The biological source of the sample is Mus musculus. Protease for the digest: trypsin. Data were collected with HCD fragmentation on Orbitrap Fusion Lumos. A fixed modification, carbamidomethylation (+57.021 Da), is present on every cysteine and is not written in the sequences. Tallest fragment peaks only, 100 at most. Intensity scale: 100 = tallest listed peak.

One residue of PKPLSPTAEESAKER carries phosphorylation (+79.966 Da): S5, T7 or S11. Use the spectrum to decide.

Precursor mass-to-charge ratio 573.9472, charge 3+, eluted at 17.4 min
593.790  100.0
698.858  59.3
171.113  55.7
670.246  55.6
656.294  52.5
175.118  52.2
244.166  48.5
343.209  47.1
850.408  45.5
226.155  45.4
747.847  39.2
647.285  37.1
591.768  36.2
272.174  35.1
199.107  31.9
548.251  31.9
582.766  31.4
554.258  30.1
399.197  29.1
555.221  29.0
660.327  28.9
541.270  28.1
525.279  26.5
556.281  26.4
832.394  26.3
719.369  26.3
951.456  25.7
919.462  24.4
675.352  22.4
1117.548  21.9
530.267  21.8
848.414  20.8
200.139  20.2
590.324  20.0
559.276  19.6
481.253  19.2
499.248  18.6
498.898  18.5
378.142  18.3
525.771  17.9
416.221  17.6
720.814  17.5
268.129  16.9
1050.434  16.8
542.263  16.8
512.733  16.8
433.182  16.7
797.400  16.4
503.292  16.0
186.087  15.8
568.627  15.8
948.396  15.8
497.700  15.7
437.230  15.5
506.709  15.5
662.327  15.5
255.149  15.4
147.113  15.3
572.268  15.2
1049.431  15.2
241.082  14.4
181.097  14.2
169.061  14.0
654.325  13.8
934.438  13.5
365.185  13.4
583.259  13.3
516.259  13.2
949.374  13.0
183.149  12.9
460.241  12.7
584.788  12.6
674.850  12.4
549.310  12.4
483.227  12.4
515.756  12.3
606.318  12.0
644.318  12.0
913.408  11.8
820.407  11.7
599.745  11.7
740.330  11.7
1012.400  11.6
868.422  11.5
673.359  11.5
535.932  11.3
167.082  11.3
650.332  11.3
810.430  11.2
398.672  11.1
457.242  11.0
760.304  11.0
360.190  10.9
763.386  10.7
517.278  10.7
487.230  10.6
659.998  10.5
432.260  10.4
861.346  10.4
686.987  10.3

site: S5 | peptide: PKPLS(+79.97)PTAEESAKER. The modification must be on S5, not on T7, to fit y_10^2+ at 559.276 and y_10 at 1117.548. Take y_6 at 719.369, y_8 at 919.462 and y_10 at 1117.548: this evidence fits S5 and not S11.

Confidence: 99%
Peaks accounted for: 175.118 [y_1 +R], 432.260 [y_3 +KE], 503.292 [y_4 +A], 590.324 [y_5 +S], 719.369 [y_6 +E], 360.190 [y_6^2+], 848.414 [y_7 +E], 919.462 [y_8 +A], 1117.548 [y_10 +PT], 559.276 [y_10^2+], 747.847 [y_13^2+ +PLS(+79.97)], 498.898 [y_13^3+], 226.155 [b_2 +PK], 593.790 [y_11-H3PO4^2+], 650.332 [y_12-H3PO4^2+], 698.858 [y_13-H3PO4^2+], 378.142 [int. PLS(+79.97)]